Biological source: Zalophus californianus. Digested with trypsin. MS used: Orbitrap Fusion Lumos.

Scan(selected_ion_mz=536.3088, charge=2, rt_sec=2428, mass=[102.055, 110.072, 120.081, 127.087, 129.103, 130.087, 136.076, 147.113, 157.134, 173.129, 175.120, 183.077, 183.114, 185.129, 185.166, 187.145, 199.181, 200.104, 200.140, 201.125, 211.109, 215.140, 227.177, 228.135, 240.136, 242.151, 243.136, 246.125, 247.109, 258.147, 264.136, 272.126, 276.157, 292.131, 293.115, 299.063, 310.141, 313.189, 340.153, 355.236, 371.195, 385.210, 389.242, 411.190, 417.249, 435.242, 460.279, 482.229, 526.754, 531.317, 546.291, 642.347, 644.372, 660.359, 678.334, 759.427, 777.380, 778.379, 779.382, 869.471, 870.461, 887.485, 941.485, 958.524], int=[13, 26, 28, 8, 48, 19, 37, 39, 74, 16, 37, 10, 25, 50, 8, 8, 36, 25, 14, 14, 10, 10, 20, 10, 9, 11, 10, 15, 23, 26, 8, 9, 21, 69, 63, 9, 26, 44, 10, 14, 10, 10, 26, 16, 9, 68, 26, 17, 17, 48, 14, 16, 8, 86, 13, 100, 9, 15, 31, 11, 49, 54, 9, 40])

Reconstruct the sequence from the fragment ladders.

From precursor m/z 536.3088 and charge 2+, the neutral mass comes to 1070.603 Da.

y series, read from the C-terminus, starting from water plus a proton (19.018):
y1 147.113: +128.095 = K
y2 276.157: +129.044 = E
y3 389.242: +113.085 = L/I
y4 460.279: +71.037 = A
y5 531.317: +71.038 = A
y6 660.359: +129.042 = E
y7 759.427: +99.068 = V
y8 887.485: +128.058 = Q
y9 958.524: +71.039 = A
From the last y ion to the intact peptide (MH+): 113.09 = L/I

Beginning at a proton (1.007), read the b ions from the N-terminus:
b2 185.129: +184.122 = a gap consistent with A + L/I
b3 313.189: +128.060 = Q

Match: LAQVEAALEK, calculated mass 1070.597 Da. Note that the steps do not separate L from I.

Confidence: firm, 99%
Ion assignments: 759.427: y7 | 660.359: y6 | 157.134: a2 | 435.242: y8-H2O++ | 887.485: y8 | 185.129: b2 | 870.461: y8-NH3 | 129.103: y1-H2O | 531.317: y5 | 313.189: b3 | 958.524: y9 | 147.113: y1 | 389.242: y3 | 460.279: y4 | 258.147: y2-H2O | 200.104: internal AQ | 276.157: y2 | 130.087: y1-NH3 | 642.347: y6-H2O | 200.140: internal QV-CO | 102.055: Imm-E | 869.471: y8-H2O | 215.140: internal LE-CO | 228.135: internal QV | 385.210: internal EAAL | 243.136: internal LE | 371.195: internal VEAA | 272.126: internal EAA